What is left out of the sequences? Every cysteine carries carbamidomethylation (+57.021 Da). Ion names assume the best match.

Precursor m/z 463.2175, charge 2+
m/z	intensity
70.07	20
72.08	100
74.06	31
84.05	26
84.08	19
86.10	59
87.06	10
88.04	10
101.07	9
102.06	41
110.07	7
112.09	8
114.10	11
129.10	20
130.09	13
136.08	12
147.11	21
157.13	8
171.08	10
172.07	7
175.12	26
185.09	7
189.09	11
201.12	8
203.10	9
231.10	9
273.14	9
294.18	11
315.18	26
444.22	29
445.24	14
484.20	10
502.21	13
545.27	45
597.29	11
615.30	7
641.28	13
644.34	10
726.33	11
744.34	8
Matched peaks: 147.11 y1+; 641.28 y5+; 172.07 b2+; 129.10 y1-H2O+; 130.09 y1-NH3+; 87.06 a1+; 74.06 imm. T; 84.08 imm. K-NH3; 86.10 imm. L/I; 88.04 imm. D; 136.08 imm. Y
What it could be:
#1 NGLDDTYK	toss-up

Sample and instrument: The sample: organism: Synechococcus; treatment: cyanophage infection. Enzyme: trypsin. Note that the data were acquired on Q Exactive with HCD fragmentation.